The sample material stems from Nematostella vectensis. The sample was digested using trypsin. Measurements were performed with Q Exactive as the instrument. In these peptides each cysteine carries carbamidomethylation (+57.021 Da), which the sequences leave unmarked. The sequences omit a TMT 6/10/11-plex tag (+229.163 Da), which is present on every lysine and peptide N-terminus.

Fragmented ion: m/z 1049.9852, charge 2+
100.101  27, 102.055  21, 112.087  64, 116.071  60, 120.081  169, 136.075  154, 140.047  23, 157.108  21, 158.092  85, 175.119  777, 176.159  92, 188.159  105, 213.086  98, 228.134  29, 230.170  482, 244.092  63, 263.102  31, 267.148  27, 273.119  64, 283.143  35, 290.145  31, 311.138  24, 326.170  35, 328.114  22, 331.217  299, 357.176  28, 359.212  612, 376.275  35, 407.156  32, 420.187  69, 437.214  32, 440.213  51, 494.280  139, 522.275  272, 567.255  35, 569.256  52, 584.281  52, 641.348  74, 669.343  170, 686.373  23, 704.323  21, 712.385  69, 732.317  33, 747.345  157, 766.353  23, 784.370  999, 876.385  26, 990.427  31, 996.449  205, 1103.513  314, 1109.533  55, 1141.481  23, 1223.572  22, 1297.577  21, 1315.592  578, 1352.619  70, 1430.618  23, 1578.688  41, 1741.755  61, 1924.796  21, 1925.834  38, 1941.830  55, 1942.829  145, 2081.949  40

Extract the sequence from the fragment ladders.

Since the precursor at m/z 1049.9852 has charge 2+, its neutral mass is 2097.956 Da.

Reading the y ions from the C-terminus, with water plus a proton (19.018) as the start:
y1 175.119: +156.101 = R
y2 290.145: +115.026 = D
y3 437.214: +147.069 = F
y4 584.281: +147.067 = F
y5 747.345: +163.064 = Y
y6 876.385: +129.040 = E
y7 990.427: +114.042 = N
y8 1103.513: +113.086 = L/I
y10 1315.592: +212.079 = maybe D + P; order not shown
y11 1430.618: +115.026 = D
From the end of the y ladder to the whole peptide (MH+): 668.35 = an unresolved gap

Here is the b series, read from the N-terminus and starting from a proton (1.007):
b1 359.212: +358.205 = E with the terminal +229.16
b2 522.275: +163.063 = Y
b3 669.343: +147.068 = F
b4 784.370: +115.027 = D
b6 996.449: +212.079 = maybe D + P; order not shown
b7 1109.533: +113.084 = L/I
b8 1223.572: +114.039 = N
b9 1352.619: +129.047 = E

Together the steps give EYFD<212.079>LNEYFFDR, with each open stretch written as its mass. Mass does not tell L from I, so L stands for either.

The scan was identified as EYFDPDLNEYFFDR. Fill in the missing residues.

212.079 = PD (calculated 212.080)
Its calculated mass is 2097.952 Da, and the precursor gives 2097.956.

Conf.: high
Annotation:
ion	m/z
b4	784.37
y1	175.12
b1	359.21
y10	1315.59
cleaved tag	230.17
y8	1103.51
a1	331.22
b2	522.28
b6	996.45
b3	669.34
immonium F	120.08
y5	747.35
immonium Y	136.08
a2	494.28
internal-DP	213.09
y1-17	158.09
a3	641.35
b9	1352.62
y3-17	420.19
y2-17	273.12
immonium R-17	112.09
internal-NE	244.09
b7	1109.53
y4	584.28
internal-PDLNE	569.26
internal-PDLN	440.21
internal-YF-28	283.14
internal-PDL	326.17
y4-17	567.26
internal-PDLNEY	732.32
internal-NEY	407.16
y3	437.21
internal-FD	263.10
y2	290.15
y7	990.43
internal-LN	228.13
internal-LNE	357.18
y6	876.39
internal-YF	311.14
b4-18	766.35
y11	1430.62
internal-DPD	328.11
b8	1223.57
y1-18	157.11
y10-18	1297.58
immonium E	102.06